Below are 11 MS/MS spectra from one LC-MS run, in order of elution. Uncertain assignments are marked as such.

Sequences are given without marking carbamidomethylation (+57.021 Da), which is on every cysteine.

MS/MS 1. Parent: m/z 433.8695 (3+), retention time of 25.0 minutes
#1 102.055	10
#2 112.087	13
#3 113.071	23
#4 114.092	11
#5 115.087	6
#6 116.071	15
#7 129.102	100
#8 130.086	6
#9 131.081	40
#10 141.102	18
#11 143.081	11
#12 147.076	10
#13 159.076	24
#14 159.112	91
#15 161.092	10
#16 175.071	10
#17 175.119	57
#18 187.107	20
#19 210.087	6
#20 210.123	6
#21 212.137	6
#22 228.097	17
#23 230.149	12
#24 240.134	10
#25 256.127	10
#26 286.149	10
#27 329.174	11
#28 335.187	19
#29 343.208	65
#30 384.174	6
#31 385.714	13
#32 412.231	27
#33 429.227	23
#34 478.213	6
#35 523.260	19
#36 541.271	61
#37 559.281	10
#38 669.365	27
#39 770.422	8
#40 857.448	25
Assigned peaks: 175.119 y1+ +R, 343.208 y3+ +PA, 384.174 y6++ +KES[Phospho], 478.213 y8++ +ST, 159.076 b2+ +AS, 412.231 y4-H3PO4+, 541.271 y5-H3PO4+, 669.365 y6-H3PO4+, 335.187 y6-H3PO4++, 385.714 y7-H3PO4++, 857.448 y8-H3PO4+, 429.227 y8-H3PO4++, 228.097 b3-H2O+, 131.081 a2+, 147.076 int SS-CO, 159.112 int SV-CO, 175.071 int SS, 187.107 int SV, 212.137 int TK-H2O, 230.149 int TK, 102.055 Imm-E, 112.087 Imm-R-NH3
Proposed peptide: ASSVSTKES[Phospho]PAR (prob. 0.99)
Backbone bonds with an ion: 5 of 11

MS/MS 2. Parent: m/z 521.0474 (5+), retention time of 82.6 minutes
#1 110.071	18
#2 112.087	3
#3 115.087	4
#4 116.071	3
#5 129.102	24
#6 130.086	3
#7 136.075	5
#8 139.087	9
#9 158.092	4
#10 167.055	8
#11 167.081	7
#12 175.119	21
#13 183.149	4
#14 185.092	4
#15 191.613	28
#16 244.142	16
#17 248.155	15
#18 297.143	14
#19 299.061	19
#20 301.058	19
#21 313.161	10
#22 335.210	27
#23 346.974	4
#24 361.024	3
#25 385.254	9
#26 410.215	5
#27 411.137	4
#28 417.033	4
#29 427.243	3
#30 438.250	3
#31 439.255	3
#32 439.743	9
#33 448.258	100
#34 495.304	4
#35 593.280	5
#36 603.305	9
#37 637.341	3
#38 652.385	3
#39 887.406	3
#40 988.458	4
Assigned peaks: 175.119 y1+ +R, 385.254 y3+ +PL, 335.210 y5++ +QR, 448.258 y7++ +PE, 244.142 b2+ +SR, 411.137 b3+ +S[Phospho], 158.092 y1-NH3+, 652.385 y5-NH3+, 439.255 y7-H2O++, 439.743 y7-NH3++, 637.341 y11-H3PO4++, 313.161 b3-H3PO4+, 410.215 b4-H3PO4+, 495.304 int QRPL, 110.071 Imm-H, 112.087 Imm-R-NH3
Proposed peptide: SRS[Phospho]PITTNHRPS[Phospho]PDPEQRPLR (prob. 0.80)

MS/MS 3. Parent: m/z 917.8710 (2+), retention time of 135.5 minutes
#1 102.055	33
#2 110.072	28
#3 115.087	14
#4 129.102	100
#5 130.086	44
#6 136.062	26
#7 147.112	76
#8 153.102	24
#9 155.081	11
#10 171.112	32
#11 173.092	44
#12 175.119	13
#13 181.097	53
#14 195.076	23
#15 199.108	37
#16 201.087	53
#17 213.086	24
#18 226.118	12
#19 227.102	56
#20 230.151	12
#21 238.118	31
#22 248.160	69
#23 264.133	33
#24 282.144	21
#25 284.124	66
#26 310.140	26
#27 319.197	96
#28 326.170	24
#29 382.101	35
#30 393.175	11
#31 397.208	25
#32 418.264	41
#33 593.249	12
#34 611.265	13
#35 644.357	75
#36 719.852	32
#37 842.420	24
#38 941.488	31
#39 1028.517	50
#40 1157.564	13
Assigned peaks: 147.112 y1+ +K, 248.160 y2+ +T, 319.197 y3+ +A, 418.264 y4+ +V, 644.357 y6+ +PE, 201.087 b2+ +AE, 382.101 b3+ +T[Phospho], 129.102 y1-H2O+, 130.086 y1-NH3+, 230.151 y2-H2O+, 842.420 y8-H3PO4+, 941.488 y9-H3PO4+, 1028.517 y10-H3PO4+, 1157.564 y11-H3PO4+, 284.124 b3-H3PO4+, 611.265 b6-H3PO4+, 173.092 a2+, 171.112 int VA, 181.097 int PT-H2O, 199.108 int PT, 227.102 int EP, 326.170 int PEV, 397.208 int PEVA, 102.055 Imm-E
Proposed peptide: AET[Phospho]PTESVS[Phospho]EPEVATK (prob. 0.95)
Backbone bonds with an ion: 7 of 15

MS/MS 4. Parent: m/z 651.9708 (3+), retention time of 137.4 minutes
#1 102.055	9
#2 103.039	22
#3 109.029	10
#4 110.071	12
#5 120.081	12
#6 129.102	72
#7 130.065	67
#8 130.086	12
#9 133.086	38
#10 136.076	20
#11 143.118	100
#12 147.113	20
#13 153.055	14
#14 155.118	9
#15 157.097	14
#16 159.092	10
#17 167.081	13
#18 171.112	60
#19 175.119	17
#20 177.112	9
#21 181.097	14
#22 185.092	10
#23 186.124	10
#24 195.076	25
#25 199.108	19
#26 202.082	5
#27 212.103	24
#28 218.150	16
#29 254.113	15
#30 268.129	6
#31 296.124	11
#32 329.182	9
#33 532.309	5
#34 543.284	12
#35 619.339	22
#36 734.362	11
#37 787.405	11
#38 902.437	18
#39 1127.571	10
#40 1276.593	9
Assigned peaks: 147.113 y1+ +K, 218.150 y2+ +A, 532.309 y5+ +GKE, 619.339 y6+ +S, 734.362 y7+ +D, 171.112 b2+ +AV, 129.102 y1-H2O+, 130.086 y1-NH3+, 329.182 y3-H2O+, 268.129 b3-NH3+, 143.118 a2+, 102.055 Imm-E, 159.092 Imm-W
Proposed peptide: AVNPT[Phospho]PSSWSLDSGKEAK (prob. 0.40) / AVNPTPSSWS[Phospho]LDSGKEAK (prob. 0.20) / AVNPTPSS[Phospho]WSLDSGKEAK (prob. 0.15) / AVNPTPS[Phospho]SWSLDSGKEAK (prob. 0.15)
These differ only in where the modification sits.

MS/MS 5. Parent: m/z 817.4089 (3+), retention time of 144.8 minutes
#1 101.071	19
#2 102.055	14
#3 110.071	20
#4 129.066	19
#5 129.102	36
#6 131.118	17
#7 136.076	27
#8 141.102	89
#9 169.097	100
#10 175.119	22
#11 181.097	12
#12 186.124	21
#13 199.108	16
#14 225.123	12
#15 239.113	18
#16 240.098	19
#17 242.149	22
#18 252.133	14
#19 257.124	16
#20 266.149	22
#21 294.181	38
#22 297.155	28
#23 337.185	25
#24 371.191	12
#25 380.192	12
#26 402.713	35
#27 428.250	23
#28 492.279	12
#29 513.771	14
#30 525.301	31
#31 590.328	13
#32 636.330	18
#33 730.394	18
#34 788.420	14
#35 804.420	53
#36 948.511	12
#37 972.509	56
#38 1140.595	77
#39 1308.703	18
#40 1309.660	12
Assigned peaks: 175.119 y1+ +R, 636.330 y6+, 804.420 y8+ +PA, 402.713 y8++, 972.509 y10+ +PA, 1140.595 y12+ +PA, 257.124 b2+ +QQ, 239.113 b2-H2O+, 240.098 b2-NH3+, 101.071 a1+, 266.149 int PAP, 297.155 int PAQ, 337.185 int PAPA, 371.191 int PATT
Proposed peptide: QQPTPLT[Phospho]PAQPAPAPAPATTTGTR (prob. 0.55) / QQPT[Phospho]PLTPAQPAPAPAPATTTGTR (prob. 0.35)
These differ only in where the modification sits.

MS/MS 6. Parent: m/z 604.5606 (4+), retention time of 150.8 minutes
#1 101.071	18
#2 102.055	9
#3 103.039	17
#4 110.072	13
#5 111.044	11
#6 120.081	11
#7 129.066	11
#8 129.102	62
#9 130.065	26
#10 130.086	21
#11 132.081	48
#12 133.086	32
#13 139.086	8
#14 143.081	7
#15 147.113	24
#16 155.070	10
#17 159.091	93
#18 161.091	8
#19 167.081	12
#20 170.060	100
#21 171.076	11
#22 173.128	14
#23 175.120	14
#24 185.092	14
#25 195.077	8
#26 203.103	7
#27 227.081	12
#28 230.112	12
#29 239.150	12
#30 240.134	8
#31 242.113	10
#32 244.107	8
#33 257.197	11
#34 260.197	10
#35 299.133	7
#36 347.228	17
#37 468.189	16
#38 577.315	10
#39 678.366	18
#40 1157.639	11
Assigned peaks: 147.113 y1+ +K, 260.197 y2+ +L, 347.228 y3+ +S, 577.315 y5+ +TE, 678.366 y6+ +T, 244.107 b2+ +WG, 129.102 y1-H2O+, 130.086 y1-NH3+, 1157.639 y11-H3PO4+, 101.071 Imm-Q, 102.055 Imm-E, 159.091 Imm-W
Proposed peptide: WGASTATTQKKPSIS[Phospho]ITTESLK (prob. 0.50) / WGASTATTQKKPS[Phospho]ISITTESLK (prob. 0.25)
These differ only in where the modification sits.

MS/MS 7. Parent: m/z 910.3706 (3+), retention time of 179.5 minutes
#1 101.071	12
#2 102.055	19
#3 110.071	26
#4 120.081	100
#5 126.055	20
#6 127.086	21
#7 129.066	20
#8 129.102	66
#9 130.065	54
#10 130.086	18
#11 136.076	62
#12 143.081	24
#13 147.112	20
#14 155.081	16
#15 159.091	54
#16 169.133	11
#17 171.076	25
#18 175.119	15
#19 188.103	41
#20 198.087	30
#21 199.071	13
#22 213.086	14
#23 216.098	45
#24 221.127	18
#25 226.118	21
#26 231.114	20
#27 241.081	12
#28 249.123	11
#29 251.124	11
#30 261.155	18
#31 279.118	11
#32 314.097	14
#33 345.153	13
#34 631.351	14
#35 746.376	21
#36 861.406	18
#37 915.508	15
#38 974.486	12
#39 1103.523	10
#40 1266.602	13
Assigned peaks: 147.112 y1+ +K, 261.155 y2+ +N, 631.351 y5+ +RDV, 746.376 y6+ +D, 861.406 y7+ +D, 974.486 y8+ +I, 1103.523 y9+ +E, 1266.602 y10+ +Y, 216.098 b2+ +NT, 129.102 y1-H2O+, 130.086 y1-NH3+, 198.087 b2-H2O+, 199.071 b2-NH3+, 345.153 b3-H2O+, 188.103 a2+, 221.127 int TF-CO, 231.114 int TF-H2O, 249.123 int TF, 102.055 Imm-E, 120.081 Imm-F, 136.076 Imm-Y, 159.091 Imm-W
Proposed peptide: NTFTAWSDEES[Phospho]DYEIDDRDVNK (prob. 0.40) / NTFTAWS[Phospho]DEESDYEIDDRDVNK (prob. 0.35) / NTFT[Phospho]AWSDEESDYEIDDRDVNK (prob. 0.10)
These differ only in where the modification sits.

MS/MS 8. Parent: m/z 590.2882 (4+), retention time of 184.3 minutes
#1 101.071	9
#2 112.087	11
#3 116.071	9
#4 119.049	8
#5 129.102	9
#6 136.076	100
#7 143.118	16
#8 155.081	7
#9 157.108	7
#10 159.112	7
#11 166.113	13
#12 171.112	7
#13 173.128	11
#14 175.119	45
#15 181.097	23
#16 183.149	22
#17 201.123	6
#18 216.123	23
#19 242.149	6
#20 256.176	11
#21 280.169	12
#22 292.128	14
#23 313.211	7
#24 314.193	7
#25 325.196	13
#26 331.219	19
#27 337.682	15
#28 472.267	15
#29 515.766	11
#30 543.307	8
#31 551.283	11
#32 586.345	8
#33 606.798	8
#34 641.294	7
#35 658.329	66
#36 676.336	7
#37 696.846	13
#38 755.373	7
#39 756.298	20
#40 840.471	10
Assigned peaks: 175.119 y1+ +R, 331.219 y2+ +R, 166.113 y2++, 280.169 y4++ +ID, 337.682 y5++ +D, 515.766 y9++, 551.283 y10++ +A, 696.846 y12++ +YQ, 256.176 b2+ +RV, 157.108 y1-H2O+, 313.211 y2-H2O+, 314.193 y2-NH3+, 606.798 y11-NH3++, 325.196 b3-H3PO4+, 472.267 b4-H3PO4+, 543.307 b5-H3PO4+, 658.329 b6-H3PO4+, 143.118 int GL-CO, 171.112 int GL, 242.149 int AGL, 292.128 int YQ, 101.071 Imm-Q, 112.087 Imm-R-NH3, 136.076 Imm-Y
Proposed peptide: RVS[Phospho]FADPIYQAGLADDIDRR (prob. 0.99)
Backbone bonds with an ion: 8 of 19; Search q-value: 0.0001

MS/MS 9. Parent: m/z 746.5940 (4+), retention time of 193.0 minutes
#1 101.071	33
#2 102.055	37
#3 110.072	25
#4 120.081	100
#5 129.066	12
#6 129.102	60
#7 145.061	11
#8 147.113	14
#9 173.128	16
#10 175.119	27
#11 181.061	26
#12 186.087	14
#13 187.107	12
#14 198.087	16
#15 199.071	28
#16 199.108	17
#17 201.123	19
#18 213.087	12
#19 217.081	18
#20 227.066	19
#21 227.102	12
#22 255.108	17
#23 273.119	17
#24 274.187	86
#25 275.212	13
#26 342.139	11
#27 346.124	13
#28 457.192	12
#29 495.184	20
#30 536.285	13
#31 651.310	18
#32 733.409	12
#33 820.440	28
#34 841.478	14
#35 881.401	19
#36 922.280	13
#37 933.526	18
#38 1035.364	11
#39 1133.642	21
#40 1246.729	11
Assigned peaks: 147.113 y1+ +K, 733.409 y6+, 820.440 y7+ +S, 933.526 y8+ +L, 1133.642 y10+ +SL, 1246.729 y11+ +I, 129.102 y1-H2O+, 227.066 b2-H2O+, 102.055 a1+, 217.081 a2+, 255.108 int QSG-H2O, 273.119 int QSG, 346.124 int SEE, 101.071 Imm-Q, 110.072 Imm-H
Proposed peptide: EDDDGDHSS[Phospho]LQSGQSVISLLSSEELKK (prob. 0.25) / EDDDGDHS[Phospho]SLQSGQSVISLLSSEELKK (prob. 0.20) / EDDDGDHSSLQS[Phospho]GQSVISLLSSEELKK (prob. 0.20) / EDDDGDHSSLQSGQS[Phospho]VISLLSSEELKK (prob. 0.20)
These differ only in where the modification sits.

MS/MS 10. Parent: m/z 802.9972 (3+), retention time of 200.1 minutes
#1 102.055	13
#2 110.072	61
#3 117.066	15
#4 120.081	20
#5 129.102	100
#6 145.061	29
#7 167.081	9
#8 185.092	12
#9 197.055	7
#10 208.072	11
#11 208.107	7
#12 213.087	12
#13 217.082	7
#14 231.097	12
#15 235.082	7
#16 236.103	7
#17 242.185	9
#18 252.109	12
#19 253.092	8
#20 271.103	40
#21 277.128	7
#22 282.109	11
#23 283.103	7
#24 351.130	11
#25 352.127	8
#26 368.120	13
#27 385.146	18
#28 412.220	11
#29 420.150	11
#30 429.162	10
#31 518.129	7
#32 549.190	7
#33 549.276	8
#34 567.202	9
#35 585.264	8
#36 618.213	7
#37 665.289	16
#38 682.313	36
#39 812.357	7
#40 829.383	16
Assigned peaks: 271.103 y2+ +HD, 385.146 y3+ +N, 585.264 y5+ +SI, 682.313 y6+ +P, 829.383 y7+ +F, 145.061 b2+ +SG, 253.092 y2-H2O+, 368.120 y3-NH3+, 665.289 y6-NH3+, 812.357 y7-NH3+, 117.066 a2+, 167.081 int PS-H2O, 185.092 int PS, 213.087 int PD, 217.082 int SE, 242.185 int LK, 252.109 int NH, 412.220 int PSIN, 429.162 int PDSE, 549.276 int PSINH, 102.055 Imm-E, 110.072 Imm-H, 120.081 Imm-F
Proposed peptide: SGSSS[Phospho]PDSEIT[Phospho]ELKFPSINHD (prob. 0.20) / SGSS[Phospho]S[Phospho]PDSEITELKFPSINHD (prob. 0.20) / SGS[Phospho]SS[Phospho]PDSEITELKFPSINHD (prob. 0.15) / SGSSS[Phospho]PDS[Phospho]EITELKFPSINHD (prob. 0.10)
These differ only in where the modification sits.

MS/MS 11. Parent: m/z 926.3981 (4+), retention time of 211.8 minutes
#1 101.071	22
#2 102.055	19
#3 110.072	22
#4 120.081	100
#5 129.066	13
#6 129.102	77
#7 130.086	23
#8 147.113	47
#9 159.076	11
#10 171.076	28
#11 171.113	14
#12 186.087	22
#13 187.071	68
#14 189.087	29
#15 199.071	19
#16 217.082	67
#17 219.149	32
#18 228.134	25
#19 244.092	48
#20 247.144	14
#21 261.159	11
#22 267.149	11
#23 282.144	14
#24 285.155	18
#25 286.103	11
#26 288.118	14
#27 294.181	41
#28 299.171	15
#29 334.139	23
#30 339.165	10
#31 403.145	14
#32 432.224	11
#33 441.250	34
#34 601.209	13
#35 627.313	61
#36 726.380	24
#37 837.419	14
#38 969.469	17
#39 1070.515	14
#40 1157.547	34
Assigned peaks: 147.113 y1+ +K, 294.181 y2+ +F, 441.250 y3+ +F, 627.313 y5+ +GE, 726.380 y6+ +V, 969.469 y8+ +DQ, 1070.515 y9+ +T, 1157.547 y10+ +S, 217.082 b2+ +TD, 288.118 b3+ +A, 403.145 b4+ +D, 129.102 y1-H2O+, 130.086 y1-NH3+, 837.419 y7-NH3+, 199.071 b2-H2O+, 601.209 b6-H2O+, 189.087 a2+, 159.076 int DA-CO, 171.113 int GL, 186.087 int QG, 187.071 int DA, 219.149 int FV-CO, 228.134 int VQ, 244.092 int DQ, 247.144 int FV, 261.159 int IF, 285.155 int VQG, 299.171 int QGL, 334.139 int GEF, 432.224 int FVQG, 101.071 Imm-Q, 102.055 Imm-E, 120.081 Imm-F
Proposed peptide: TDADSESDNS[Phospho]DNNTIFVQGLGEGVSTDQVGEFFK (prob. 0.30) / TDADS[Phospho]ESDNSDNNTIFVQGLGEGVSTDQVGEFFK (prob. 0.20) / TDADSESDNSDNNT[Phospho]IFVQGLGEGVSTDQVGEFFK (prob. 0.20) / TDADSES[Phospho]DNSDNNTIFVQGLGEGVSTDQVGEFFK (prob. 0.15)
These differ only in where the modification sits.

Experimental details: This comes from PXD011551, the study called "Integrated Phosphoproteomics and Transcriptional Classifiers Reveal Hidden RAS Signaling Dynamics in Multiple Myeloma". Species: Homo sapiens. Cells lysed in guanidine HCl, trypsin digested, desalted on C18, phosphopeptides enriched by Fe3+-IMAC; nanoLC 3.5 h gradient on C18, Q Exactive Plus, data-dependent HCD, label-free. The sample: health: multiple myeloma; strain: MM.1S; extract: phosphopeptide enrichment (Fe3+-IMAC). The digesting enzyme was trypsin. Mass spectrometer Q Exactive Plus, fragmentation HCD.